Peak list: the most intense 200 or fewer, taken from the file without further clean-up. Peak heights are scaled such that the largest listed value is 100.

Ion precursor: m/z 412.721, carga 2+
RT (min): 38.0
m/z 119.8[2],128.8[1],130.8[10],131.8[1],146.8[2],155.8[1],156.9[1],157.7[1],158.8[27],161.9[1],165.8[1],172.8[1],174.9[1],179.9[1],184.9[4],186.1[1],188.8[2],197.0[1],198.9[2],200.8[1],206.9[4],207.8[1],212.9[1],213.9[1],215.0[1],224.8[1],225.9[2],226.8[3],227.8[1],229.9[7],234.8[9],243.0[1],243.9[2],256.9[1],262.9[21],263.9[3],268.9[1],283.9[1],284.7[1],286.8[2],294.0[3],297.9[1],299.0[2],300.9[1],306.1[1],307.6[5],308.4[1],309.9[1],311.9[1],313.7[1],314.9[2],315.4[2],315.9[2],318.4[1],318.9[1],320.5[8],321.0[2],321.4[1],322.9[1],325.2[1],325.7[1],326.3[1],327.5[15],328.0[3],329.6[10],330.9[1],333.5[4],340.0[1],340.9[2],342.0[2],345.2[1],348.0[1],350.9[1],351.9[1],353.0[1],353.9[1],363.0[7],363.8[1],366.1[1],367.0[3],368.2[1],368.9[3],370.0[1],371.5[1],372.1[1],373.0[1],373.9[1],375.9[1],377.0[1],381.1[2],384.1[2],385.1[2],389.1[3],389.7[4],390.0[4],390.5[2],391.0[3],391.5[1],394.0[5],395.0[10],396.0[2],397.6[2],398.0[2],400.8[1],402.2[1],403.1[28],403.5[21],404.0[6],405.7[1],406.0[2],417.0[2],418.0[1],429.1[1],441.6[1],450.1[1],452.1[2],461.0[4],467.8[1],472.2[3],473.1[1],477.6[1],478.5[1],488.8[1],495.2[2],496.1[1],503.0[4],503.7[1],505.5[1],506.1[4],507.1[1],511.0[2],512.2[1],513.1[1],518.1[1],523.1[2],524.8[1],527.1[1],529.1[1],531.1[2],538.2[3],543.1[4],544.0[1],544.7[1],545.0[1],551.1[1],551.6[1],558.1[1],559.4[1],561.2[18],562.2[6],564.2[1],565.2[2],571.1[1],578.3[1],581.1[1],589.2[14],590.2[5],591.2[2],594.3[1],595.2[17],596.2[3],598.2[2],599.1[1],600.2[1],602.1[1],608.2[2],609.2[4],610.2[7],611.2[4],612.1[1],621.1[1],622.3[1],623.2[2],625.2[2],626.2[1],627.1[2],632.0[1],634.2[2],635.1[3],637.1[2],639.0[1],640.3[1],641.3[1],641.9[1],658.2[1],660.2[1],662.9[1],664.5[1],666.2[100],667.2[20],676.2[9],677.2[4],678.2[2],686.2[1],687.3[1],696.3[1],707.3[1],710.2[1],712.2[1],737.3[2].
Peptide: SAAGMIFK, firm
Chemical formula: C37H61N9O10S
Matched intensity: 33%
Annotation: [(294.0, "y2"), (538.2, "y4"), (595.2, "y5"), (666.2, "y6"), (158.8, "b2"), (229.9, "b3"), (286.8, "b4"), (389.1, "y3-H2O"), (130.8, "a2"), (403.5, "parent-H2O++"), (596.2, "y5 M+1"), (667.2, "y6 M+1")]

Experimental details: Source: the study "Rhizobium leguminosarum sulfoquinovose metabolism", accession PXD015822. Organism(s): Rhizobium cf. leguminosarum. Recorded for this sample: material: whole cell lysate; treatment: sulfoquinovose. Protein cleavage by trypsin. Fragmentation: CID; instrument: LTQ Orbitrap Elite. Low-resolution MS/MS; allow 0.5 m/z on fragment masses.